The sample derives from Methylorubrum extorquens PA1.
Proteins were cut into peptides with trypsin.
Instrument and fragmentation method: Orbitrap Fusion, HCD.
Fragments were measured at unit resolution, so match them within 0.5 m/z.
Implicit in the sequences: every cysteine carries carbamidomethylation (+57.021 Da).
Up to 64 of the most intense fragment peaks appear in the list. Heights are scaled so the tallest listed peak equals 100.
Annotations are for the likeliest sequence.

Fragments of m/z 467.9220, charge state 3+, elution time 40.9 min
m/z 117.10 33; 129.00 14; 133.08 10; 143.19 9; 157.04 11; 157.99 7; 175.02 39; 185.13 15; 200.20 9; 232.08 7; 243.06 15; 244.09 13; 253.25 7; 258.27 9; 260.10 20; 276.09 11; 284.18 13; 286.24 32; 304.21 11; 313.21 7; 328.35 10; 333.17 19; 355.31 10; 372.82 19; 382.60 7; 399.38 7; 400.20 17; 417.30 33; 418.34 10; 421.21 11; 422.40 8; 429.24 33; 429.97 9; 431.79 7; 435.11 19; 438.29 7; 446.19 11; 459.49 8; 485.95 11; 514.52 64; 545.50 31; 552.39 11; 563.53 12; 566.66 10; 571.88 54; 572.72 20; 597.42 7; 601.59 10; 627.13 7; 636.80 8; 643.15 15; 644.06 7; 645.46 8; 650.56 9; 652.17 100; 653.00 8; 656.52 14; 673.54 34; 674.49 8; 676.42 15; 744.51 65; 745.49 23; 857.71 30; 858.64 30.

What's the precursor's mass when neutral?
Subtract 1.00728 from the m/z and multiply the result by 3: 1400.744 Da.

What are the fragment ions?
[(175.02, "y1"), (260.10, "b2"), (304.21, "y2"), (372.82, "y6^2"), (399.38, "y3-H2O"), (417.30, "y3"), (418.34, "y3+i"), (429.24, "b8^2 or y7^2"), (485.95, "y8^2"), (514.52, "y9^2"), (545.50, "y4"), (571.88, "y10^2"), (652.17, "y11^2"), (656.52, "y5-NH3"), (673.54, "y5"), (674.49, "y5+i"), (744.51, "y6"), (745.49, "y6+i"), (857.71, "y7")]

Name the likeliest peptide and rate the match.
VCDGLLAQKIER
Probability correct: 99%

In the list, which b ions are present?
b2.

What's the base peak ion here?
It is y11^2 at m/z 652.17: the last 11 residues (CDGLLAQKIER), charge 2+.